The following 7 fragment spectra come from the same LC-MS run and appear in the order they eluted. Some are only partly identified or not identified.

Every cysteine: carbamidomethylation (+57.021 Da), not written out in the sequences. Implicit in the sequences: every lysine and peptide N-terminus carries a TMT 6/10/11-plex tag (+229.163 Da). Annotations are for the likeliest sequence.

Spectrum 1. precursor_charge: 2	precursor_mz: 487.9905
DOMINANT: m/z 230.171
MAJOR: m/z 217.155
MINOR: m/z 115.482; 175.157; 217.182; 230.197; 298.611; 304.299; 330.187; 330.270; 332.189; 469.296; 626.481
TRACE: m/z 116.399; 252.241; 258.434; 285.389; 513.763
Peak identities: none
Top candidate: not identified

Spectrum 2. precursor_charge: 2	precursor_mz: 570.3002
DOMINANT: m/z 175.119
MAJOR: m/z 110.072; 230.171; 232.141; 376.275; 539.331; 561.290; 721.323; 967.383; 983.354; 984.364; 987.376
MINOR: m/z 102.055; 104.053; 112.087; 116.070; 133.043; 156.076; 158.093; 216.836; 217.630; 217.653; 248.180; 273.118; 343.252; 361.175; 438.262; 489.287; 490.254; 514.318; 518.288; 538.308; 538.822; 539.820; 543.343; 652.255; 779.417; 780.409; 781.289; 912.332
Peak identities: y1 +R 175.119, y2 +G 232.141, b1 +I 343.252, b5 779.417, y1-NH3 158.093, y5-H2O++ 273.118, precursor-H2O++ 561.290, imm(E) 102.055, imm(R-NH3) 112.087, intact tag 230.171
Top candidate: IYASDEGR
Assignment confidence: 65%
Other candidates: something unlisted [35%]

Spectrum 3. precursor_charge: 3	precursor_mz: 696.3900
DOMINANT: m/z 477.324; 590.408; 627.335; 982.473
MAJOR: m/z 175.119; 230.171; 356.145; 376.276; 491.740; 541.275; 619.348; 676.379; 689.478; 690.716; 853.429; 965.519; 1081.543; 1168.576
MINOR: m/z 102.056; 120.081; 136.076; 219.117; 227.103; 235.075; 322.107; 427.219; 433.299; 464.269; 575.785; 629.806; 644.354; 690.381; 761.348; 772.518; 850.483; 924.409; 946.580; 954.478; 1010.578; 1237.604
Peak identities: none
Top candidate: no confident match

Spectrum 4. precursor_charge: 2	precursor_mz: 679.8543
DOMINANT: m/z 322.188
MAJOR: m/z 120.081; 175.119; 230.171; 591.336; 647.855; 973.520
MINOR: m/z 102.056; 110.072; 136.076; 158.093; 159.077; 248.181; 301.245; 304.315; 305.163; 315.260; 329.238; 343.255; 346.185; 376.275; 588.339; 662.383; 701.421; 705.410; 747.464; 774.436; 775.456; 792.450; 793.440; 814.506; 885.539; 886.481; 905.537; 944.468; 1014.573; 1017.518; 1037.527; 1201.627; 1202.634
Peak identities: none
Top candidate: unidentified

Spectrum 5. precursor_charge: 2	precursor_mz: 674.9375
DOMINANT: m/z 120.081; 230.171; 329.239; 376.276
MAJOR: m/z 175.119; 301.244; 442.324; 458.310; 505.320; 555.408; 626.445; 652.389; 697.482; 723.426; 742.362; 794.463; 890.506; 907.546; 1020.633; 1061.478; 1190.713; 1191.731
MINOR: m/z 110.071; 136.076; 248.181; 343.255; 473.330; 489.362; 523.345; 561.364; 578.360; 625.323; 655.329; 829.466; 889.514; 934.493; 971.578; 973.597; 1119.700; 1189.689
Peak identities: none
Top candidate: not identified

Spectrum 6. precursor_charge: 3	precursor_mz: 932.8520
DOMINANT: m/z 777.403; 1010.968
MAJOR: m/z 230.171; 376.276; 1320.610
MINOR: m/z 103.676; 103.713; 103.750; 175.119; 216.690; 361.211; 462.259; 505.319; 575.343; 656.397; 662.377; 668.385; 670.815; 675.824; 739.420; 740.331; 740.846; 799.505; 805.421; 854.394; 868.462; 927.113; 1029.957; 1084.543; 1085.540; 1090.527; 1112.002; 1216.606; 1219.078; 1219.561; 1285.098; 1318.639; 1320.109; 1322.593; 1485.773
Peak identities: y1 +R 175.119, y13 1485.773, b8++ 656.397, y9-NH3 1090.527, intact tag 230.171
Top candidate: LSPCVPAKPPLAEFEEGLLDR
Assignment confidence: 50%
Other candidates: something unlisted [50%]

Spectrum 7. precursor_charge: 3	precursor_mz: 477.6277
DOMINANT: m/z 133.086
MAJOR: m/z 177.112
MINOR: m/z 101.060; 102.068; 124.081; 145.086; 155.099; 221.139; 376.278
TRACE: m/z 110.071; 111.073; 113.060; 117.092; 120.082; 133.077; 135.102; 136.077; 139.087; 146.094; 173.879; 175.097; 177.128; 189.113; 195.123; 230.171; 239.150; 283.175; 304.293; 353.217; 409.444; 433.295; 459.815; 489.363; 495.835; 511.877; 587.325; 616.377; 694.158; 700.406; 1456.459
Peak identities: none
Top candidate: no confident match

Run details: Sample source (organism): Rattus norvegicus. Recorded for this sample: material: adenohypophysis; multiplexed conditions: negative control and GnRH (gonadorelin) treated. The proteins had been digested by trypsin. How were the spectra acquired? On Q Exactive HF, using HCD.